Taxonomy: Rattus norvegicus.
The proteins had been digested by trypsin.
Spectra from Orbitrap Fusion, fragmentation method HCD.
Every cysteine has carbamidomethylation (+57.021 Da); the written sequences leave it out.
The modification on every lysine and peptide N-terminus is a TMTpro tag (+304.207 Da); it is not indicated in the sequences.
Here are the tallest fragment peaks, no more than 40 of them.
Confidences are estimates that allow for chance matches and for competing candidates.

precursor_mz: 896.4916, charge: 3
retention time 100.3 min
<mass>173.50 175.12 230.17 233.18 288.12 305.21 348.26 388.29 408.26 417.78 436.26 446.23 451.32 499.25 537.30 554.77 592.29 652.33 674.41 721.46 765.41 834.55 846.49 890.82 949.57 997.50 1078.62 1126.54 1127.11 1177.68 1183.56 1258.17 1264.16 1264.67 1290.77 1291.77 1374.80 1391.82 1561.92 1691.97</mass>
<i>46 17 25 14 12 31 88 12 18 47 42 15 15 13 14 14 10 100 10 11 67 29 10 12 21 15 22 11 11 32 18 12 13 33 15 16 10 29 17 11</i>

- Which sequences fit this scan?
  * MTDIMTEGITIVEDINKR [confident]

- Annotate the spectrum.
  175.12,y1+
721.46,y3+
834.55,y4+
417.78,y4++
949.57,y5+
1078.62,y6+
1177.68,y7+
1290.77,y8+
1391.82,y9+
1561.92,y11+
436.26,b1+
537.30,b2+
652.33,b3+
765.41,b4+
997.50,b6+
1126.54,b7+
1183.56,b8+
1374.80,y9-NH3+
408.26,a1+
890.82,precursor-NH3+++
288.12,internal TEG
305.21,tag ion
1291.77,y8+ isotope

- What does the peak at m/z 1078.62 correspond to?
  The signal at m/z 1078.62 is annotated y6+: the last 6 residues (EDINKR), charge 1+.